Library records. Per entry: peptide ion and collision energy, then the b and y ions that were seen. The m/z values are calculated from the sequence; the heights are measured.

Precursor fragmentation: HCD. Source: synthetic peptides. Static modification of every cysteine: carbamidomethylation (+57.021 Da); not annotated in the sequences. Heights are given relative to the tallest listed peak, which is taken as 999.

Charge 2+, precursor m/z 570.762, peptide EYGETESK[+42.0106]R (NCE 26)
175.119 90 y1
293.113 130 b2
331.677 80 y5^2+
345.224 70 y2
350.135 50 b3
396.198 20 y6^2+
424.709 50 y7^2+
432.257 440 y3
479.177 30 b4
506.241 80 y8^2+
561.299 460 y4
662.347 999 y5
791.389 110 y6
848.411 749 y7
1011.474 10 y8

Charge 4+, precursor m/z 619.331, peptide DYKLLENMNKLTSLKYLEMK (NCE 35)
147.113 653 y1
278.153 999 y2
279.098 102 b2
342.175 38 y5^2+
381.705 26 b6^2+
406.223 128 y6^2+
407.196 307 y3
438.727 26 b7^2+
462.765 51 y7^2+
489.946 26 y12^3+
506.281 77 y8^2+
520.280 615 y4
533.626 51 y13^3+
556.805 115 y9^2+
571.641 64 y14^3+
597.994 13 b15^3+
613.347 230 y10^2+
614.655 77 y15^3+
625.316 13 b10^2+
633.361 192 b5
652.350 256 y16^3+
677.394 141 y11^2+
681.858 38 b11^2+
683.343 602 y5
690.043 269 y17^3+
732.382 38 b12^2+
732.743 256 y18^3+
734.416 218 y12^2+
762.403 115 b6
775.898 38 b13^2+
799.936 64 y13^2+
811.438 205 y6
832.440 38 b14^2+
856.957 141 y14^2+
876.446 64 b7
896.487 64 b15^2+
921.479 166 y15^2+
924.522 38 y7
978.019 51 y16^2+
1011.554 64 y8
1034.561 26 y17^2+
1112.602 115 y9
1225.686 38 y10

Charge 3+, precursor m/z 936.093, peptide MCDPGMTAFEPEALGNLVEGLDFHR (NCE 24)
175.119 50 y1
292.078 350 b2
312.178 30 y2
372.693 10 y6^2+
407.105 669 b3
437.214 20 y7^2+
459.246 70 y3
486.749 30 y8^2+
504.158 20 b4
543.291 20 y9^2+
561.180 60 b5
574.273 70 y4
600.312 20 y10^2+
628.823 50 y11^2+
685.365 30 y12^2+
687.357 20 y5
692.220 220 b6
720.883 30 y13^2+
744.379 140 y6
793.268 120 b7
833.931 330 y15^2+
864.305 110 b8
873.421 200 y7
898.452 130 y16^2+
971.987 220 y17^2+
972.490 340 y8
1007.505 210 y18^2+
1011.373 70 b9
1058.029 370 y19^2+
1085.574 30 y9
1123.549 60 y20^2+
1140.416 120 b10
1152.060 80 y21^2+
1199.617 50 y10
1200.586 999 y22^2+
1256.638 110 y11
1258.100 370 y23^2+
1338.115 30 y24^2+
1369.722 30 y12
1437.548 10 b13
1440.759 20 y13
1550.632 10 b14
1666.855 70 y15
1795.897 10 y16

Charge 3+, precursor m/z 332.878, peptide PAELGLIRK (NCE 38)
147.113 190 y1
169.097 999 b2
208.653 30 y3^2+
265.195 70 y4^2+
293.705 60 y5^2+
298.140 929 b3
303.214 490 y2
350.247 20 y6^2+
411.224 80 b4
416.298 959 y3
468.245 30 b5
529.382 210 y4
586.404 879 y5
699.488 260 y6
828.530 30 y7

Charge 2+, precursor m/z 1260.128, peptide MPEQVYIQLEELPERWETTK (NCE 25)
248.160 82 y2
349.208 377 y3
478.251 102 y4
486.202 173 b4
585.270 438 b5
664.330 102 y5
748.333 255 b6
820.431 112 y6
861.417 357 b7
989.476 153 b8
1046.526 999 y8
1081.560 153 y17^2+
1102.560 133 b9
1136.551 112 b18^2+
1146.081 133 y18^2+
1159.611 326 y9
1231.603 173 b10
1288.653 214 y10
1360.645 153 b11
1417.696 163 y11
1473.729 173 b12
1530.780 143 y12
1658.838 184 y13
1934.986 112 y15

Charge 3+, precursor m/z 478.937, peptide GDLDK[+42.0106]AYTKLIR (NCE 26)
173.056 90 b2
175.119 30 y1
286.140 50 b3
288.203 20 y2
315.719 20 y5^2+
397.250 50 y6^2+
401.287 30 y3
432.769 100 y7^2+
517.821 490 y8^2+
529.382 20 y4
575.335 999 y9^2+
630.430 60 y5
631.877 519 y10^2+
793.493 80 y6
864.530 90 y7

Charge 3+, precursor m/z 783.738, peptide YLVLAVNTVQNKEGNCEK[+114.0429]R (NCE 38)
175.119 360 y1
277.155 999 b2
376.223 230 b3
417.257 150 y2
546.299 50 y3
706.330 120 y4
820.373 100 y5
845.900 100 y13^2+
877.394 619 y6
895.434 90 y14^2+
1006.437 440 y7
1037.029 70 y17^2+
1134.532 270 y8
1248.575 290 y9
1376.634 370 y10
1475.702 150 y11
1576.750 80 y12

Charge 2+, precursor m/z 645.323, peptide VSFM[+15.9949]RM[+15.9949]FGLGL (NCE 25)
132.102 140 y1
187.108 170 b2
189.123 929 y2
302.207 220 y3
334.176 50 b3
359.229 200 y4
392.678 40 b6^2+
466.212 80 b7^2+
494.723 789 b8^2+
506.297 120 y5
551.265 999 b9^2+
552.272 849 y9^2+
579.775 719 b10^2+
595.788 370 y10^2+
637.313 80 b5
653.333 50 y6
784.348 170 b6
809.434 220 y7
931.416 470 b7
956.469 230 y8
988.438 579 b8
1101.522 529 b9
1103.538 260 y9
1158.543 140 b10
1190.570 140 y10

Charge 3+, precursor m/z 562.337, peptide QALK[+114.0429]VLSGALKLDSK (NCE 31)
147.113 100 y1
200.103 90 b2
234.145 999 y2
295.679 10 y5^2+
313.187 50 b3
349.172 30 y3
352.221 30 y6^2+
387.740 30 y7^2+
416.250 120 y8^2+
459.766 230 y9^2+
462.256 110 y4
516.308 210 y10^2+
565.843 300 y11^2+
590.351 150 y5
654.393 30 b5
686.912 190 y12^2+
703.435 140 y6
726.433 40 b13^2+
743.454 160 y13^2+
769.949 20 b14^2+
774.472 50 y7
778.972 60 y14^2+
831.493 190 y8
918.525 330 y9
1031.609 80 y10
1130.678 30 y11

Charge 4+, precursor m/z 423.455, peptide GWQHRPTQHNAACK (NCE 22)
244.108 500 b2
333.167 166 b5^2+
376.853 166 b9^3+
378.181 333 y3
394.865 166 y10^3+
414.693 333 y7^2+
414.867 833 b10^3+
438.546 333 b11^3+
440.551 666 y11^3+
449.218 333 y4
483.237 999 y12^3+
496.246 166 b8^2+
513.743 333 y9^2+
563.261 166 y5
564.776 500 b9^2+